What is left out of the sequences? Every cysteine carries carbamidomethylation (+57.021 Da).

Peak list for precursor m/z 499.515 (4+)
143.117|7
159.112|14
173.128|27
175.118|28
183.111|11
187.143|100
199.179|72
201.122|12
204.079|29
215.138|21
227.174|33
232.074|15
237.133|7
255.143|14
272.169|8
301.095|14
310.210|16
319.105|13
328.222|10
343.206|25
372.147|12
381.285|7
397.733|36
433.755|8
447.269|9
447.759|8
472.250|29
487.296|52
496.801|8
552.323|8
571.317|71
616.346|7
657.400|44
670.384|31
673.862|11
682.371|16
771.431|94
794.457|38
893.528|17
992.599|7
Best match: TLCASVNEQVVHGIPSKR, probable, 90%
Mods: only the fixed ones | Elemental formula: C84H143N27O27S | Calculated mass: 1994.0367 Da | Intensity explained: 50% | Source protein: Methionine aminopeptidase (map, A0A0K2G9K7) | Measured neutral mass: 1994.031 Da
Ion assignments:
143.117|7 "unknown"
159.112|14 "unknown"
173.128|27 "unknown"
175.118|28 "y(1)"
183.111|11 "unknown"
187.143|100 "a(2)"
199.179|72 "unknown"
201.122|12 "unknown"
204.079|29 "internal CA-28"
215.138|21 "b(2)"
227.174|33 "unknown"
232.074|15 "internal CA"
237.133|7 "internal VH"
255.143|14 "unknown"
272.169|8 "unknown"
301.095|14 "internal CAS-18"
310.210|16 "unknown"
319.105|13 "internal CAS"
328.222|10 "unknown"
343.206|25 "unknown"
372.147|12 "internal NEQ"
381.285|7 "unknown"
397.733|36 "y(7)^2+"
433.755|8 "unknown"
447.269|9 "y(8)^2+"
447.759|8 "unknown"
472.250|29 "unknown"
487.296|52 "y(4)"
496.801|8 "y(9)^2+"
552.323|8 "y(10)-17^2+"
571.317|71 "unknown"
616.346|7 "y(11)-18^2+"
657.400|44 "y(6)"
670.384|31 "unknown"
673.862|11 "y(12)-17^2+"
682.371|16 "y(12)^2+"
771.431|94 "unknown"
794.457|38 "y(7)"
893.528|17 "y(8)"
992.599|7 "y(9)"
Probably mixed in: LLTVVEAPR, 2+, precursor 499.30. Ions: b(2) 227.174, y(2) 272.169, b(3) 328.222, y(3) 343.206, y(4) 472.250, y(5) 571.317, y(6) 670.384, y(7) 771.431

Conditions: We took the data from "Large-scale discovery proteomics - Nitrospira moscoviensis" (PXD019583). The sample derives from Nitrospira moscoviensis. The sample: run type: fraction series; strain: M-1; genome: NZ_CP011801.1; material: cells; medium: NOB mineral salts medium with nitrite; setting: membrane bioreactor, steady state; extract: soluble protein fraction, high pH reversed-phase fractionated; fraction: high pH fraction 5. For digestion, trypsin was used. For these measurements the instrument was Q Exactive.